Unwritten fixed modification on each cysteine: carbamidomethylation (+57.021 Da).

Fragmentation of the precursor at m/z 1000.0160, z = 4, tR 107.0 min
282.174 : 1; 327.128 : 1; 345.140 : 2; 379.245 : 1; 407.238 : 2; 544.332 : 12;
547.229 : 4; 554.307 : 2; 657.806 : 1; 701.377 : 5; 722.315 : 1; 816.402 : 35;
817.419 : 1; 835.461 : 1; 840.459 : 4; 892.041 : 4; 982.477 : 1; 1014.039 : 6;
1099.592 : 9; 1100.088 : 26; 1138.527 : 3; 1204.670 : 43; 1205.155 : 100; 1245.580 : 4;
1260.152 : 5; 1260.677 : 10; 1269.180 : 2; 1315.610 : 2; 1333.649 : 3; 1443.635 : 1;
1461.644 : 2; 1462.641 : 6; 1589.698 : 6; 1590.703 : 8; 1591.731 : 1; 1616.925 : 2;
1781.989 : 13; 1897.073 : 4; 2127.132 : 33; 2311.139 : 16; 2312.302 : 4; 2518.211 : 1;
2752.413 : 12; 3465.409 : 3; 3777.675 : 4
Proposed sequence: GVIHFFDPSSSASEQPIATEDISLVQEILNLDNVRR
Confidence in the match: high
Elemental formula: C175H278N48O59; Calculated monoisotopic mass: 3996.0229 Da; Share of listed intensity explained: 51%; Bond coverage: 12 of 35; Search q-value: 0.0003
Peak assignments: 327.13 [internal SEQ-H2O], 345.14 [internal SEQ], 379.25 [a4], 407.24 [b4], 544.33 [y4], 547.23 [internal HFFD], 554.31 [b5], 657.81 [b13-H2O++], 701.38 [b6], 816.40 [b7], 982.48 [b9-H2O], 1099.59 [y19++], 1204.67 [y21++], 1245.58 [b12], 1260.15 [y22-NH3++], 1443.64 [b14-H2O], 1461.64 [b14], 1589.70 [b15], 1590.70 [b15 M+1], 1781.99 [y15], 1897.07 [y16], 2127.13 [y18], 2752.41 [y24]

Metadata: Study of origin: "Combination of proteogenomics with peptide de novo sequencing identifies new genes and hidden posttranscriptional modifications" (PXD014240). In terms of species, the sample is from Sordaria macrospora. Conditions of this sample: strain: R19027 (wild type); genotype: wild type; genome: PRJNA391581; material: mycelium; time: 7 days; medium: BMM liquid medium; method: trypsin digestion, pH 8. Proteins were cut into peptides with trypsin.